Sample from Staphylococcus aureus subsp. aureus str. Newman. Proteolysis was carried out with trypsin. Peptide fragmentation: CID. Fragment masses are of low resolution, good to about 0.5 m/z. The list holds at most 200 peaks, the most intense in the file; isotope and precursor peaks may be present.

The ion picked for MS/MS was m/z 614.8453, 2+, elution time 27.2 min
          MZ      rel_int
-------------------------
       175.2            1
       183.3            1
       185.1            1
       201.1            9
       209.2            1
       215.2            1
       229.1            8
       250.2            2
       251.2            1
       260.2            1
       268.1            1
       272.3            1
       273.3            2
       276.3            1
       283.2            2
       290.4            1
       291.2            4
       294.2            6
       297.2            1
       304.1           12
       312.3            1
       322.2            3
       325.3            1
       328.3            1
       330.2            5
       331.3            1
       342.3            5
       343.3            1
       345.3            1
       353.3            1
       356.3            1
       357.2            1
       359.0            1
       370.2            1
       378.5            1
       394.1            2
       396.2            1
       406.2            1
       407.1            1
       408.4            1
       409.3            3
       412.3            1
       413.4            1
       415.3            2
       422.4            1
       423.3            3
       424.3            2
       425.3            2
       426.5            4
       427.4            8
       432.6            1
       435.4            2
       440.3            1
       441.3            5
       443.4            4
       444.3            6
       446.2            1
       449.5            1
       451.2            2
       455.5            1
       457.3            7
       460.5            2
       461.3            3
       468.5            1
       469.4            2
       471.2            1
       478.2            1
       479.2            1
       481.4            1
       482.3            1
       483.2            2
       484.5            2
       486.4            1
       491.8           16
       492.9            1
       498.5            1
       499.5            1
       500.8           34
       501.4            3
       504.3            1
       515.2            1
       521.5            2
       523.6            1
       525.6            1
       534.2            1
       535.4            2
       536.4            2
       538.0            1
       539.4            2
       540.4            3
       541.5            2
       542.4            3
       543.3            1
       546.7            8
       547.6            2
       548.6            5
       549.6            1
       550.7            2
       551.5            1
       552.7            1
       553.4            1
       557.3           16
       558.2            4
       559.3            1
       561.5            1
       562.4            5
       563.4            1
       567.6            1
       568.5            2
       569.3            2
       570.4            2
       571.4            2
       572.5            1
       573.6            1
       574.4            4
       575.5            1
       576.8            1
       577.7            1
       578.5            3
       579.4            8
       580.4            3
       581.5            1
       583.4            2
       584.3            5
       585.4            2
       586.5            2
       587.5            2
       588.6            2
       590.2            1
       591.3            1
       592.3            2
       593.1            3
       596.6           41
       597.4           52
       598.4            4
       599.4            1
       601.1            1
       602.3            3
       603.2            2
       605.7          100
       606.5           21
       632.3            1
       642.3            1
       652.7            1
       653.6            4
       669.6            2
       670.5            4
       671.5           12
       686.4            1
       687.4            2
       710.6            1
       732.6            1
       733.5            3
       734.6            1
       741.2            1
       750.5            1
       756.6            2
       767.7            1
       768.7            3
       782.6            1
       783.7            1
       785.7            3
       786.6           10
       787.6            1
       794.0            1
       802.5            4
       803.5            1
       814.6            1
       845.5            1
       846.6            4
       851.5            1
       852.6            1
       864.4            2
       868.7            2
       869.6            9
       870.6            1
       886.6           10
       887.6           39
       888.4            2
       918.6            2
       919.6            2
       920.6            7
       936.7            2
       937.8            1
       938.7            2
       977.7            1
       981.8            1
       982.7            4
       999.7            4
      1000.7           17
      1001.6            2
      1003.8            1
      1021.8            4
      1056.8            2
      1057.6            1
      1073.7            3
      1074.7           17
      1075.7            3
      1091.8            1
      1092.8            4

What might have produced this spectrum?
DIITDEDK[+8.0142]K[+8.0142]K[+8.0142] (0.99)

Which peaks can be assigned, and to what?
precursor-H2O++ = 605.7; y7 = 887.6; y8++ = 500.8; y8 = 1000.7; b9 = 1074.7; y9++ = 557.3; y8-H2O++ = 491.8; y5 = 671.5; y6 = 786.6; y7-H2O = 869.6; y3 = 427.4; b8-H2O = 920.6; b3 = 342.3; b4 = 443.4; b7 = 802.5; y8-H2O = 982.7; y4 = 542.4; b9 iso1 = 1075.7; b5-H2O = 540.4; y2-H2O = 273.3; b4-H2O = 425.3; y8 iso1 = 1001.6; y7 iso1 = 888.4; y6 iso1 = 787.6; y4 iso1 = 543.3; b7 iso1 = 803.5; y7-H2O iso1 = 870.6

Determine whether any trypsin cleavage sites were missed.
Zero.

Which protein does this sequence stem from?
3-hydroxy-3-methylglutaryl coenzyme A synthase (mvaS, A0A0H3KAI2), residues 61 to 70.